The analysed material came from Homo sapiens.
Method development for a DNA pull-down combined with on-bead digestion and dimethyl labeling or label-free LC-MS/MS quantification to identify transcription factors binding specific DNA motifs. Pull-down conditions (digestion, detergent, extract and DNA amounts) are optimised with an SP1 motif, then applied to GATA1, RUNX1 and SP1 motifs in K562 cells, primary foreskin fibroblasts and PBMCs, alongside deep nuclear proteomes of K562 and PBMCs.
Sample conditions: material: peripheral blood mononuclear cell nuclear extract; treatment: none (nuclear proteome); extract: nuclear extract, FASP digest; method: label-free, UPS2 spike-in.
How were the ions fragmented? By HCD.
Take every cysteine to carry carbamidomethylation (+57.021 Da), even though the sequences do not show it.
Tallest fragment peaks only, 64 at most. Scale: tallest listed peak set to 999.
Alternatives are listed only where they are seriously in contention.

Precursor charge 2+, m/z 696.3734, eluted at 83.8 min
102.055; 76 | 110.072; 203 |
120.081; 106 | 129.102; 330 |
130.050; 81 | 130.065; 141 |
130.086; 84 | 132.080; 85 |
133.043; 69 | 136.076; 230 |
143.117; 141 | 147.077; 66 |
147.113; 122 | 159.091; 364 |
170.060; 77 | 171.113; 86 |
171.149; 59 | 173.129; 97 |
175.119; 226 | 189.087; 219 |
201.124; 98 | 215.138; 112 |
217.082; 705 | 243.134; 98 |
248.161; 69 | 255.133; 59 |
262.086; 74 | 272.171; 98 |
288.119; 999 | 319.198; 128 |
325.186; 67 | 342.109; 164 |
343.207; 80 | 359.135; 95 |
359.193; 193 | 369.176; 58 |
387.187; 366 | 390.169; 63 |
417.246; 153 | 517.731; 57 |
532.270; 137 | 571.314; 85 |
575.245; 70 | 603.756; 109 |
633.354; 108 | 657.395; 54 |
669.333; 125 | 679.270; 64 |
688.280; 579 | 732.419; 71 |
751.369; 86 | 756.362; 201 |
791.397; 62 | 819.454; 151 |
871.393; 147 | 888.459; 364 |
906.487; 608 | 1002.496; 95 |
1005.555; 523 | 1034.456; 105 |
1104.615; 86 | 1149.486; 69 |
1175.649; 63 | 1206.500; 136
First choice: SEAVVSSVNTVATK
Certainty: 99%
Monoisotopic mass: 1390.7304 Da
Error: +1.3 ppm
Share of listed intensity explained: 50%
Bond coverage: 10 of 13
From protein: Gamma-synuclein (SNCG, O76070)
Location: 67-80
Measured neutral mass: 1390.732 Da
Peak labels: 102.055 -> E immonium | 129.102 -> y1-H2O | 130.086 -> y1-NH3 | 143.117 -> int AV-CO | 147.113 -> y1 | 171.113 -> int AV | 173.129 -> int TV-CO | 189.087 -> a2 | 201.124 -> int TV | 217.082 -> b2 | 248.161 -> y2 | 288.119 -> b3 | 319.198 -> y3 | 359.193 -> a4 | 369.176 -> b4-H2O | 387.187 -> b4 | 633.354 -> y6 | 732.419 -> y7 | 819.454 -> y8 | 906.487 -> y9 | 1005.555 -> y10 | 1104.615 -> y11 | 1175.649 -> y12